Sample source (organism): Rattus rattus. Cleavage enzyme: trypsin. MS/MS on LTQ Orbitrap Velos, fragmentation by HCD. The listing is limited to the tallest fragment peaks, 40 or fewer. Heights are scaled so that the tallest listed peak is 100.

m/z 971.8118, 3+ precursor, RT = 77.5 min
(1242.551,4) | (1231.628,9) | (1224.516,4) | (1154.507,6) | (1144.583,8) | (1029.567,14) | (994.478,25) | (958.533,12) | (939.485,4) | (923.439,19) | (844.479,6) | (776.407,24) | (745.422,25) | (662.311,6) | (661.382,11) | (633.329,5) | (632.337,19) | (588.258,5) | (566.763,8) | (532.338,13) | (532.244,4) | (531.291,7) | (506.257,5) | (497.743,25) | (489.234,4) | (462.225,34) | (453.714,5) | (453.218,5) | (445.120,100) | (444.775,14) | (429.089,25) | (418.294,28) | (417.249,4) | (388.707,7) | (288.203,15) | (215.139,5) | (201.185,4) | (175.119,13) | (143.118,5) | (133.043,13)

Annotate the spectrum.
418.294 [b1]; 994.478 [b6]; 745.422 [y6]; 776.407 [b4]; 632.337 [y5]; 923.439 [b5]; 288.203 [y2]; 1029.567 [y9]; 532.338 [b2]; 133.043 [C(cam) immonium]; 175.119 [y1]; 958.533 [y8]; 661.382 [b3]; 1231.628 [y11]; 1144.583 [y10]; 531.291 [y4]; 1154.507 [b7]; 844.479 [y7]; 215.139 [internal IT]; 633.329 [y5 isotope]; 1224.516 [b8-NH3]; 417.249 [y3]

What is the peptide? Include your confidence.
(itraq8)-LNEDM(ox)AC(cam)SVAGITSDANVLTNELR (confident, 99%)

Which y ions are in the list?
y1, y2, y3, y4, y5, y6, y7, y8, y9, y10 and y11.

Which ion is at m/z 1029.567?
The peak at m/z 1029.567 comes from y9, that is, the last 9 residues (ANVLTNELR), charge 1+.

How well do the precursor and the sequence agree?
m/z calculated: 971.8127. Resulting error: -0.9 ppm.

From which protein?
Proteasome subunit alpha type-4 (Psma4, P21670, Rattus norvegicus), residues 68 to 91.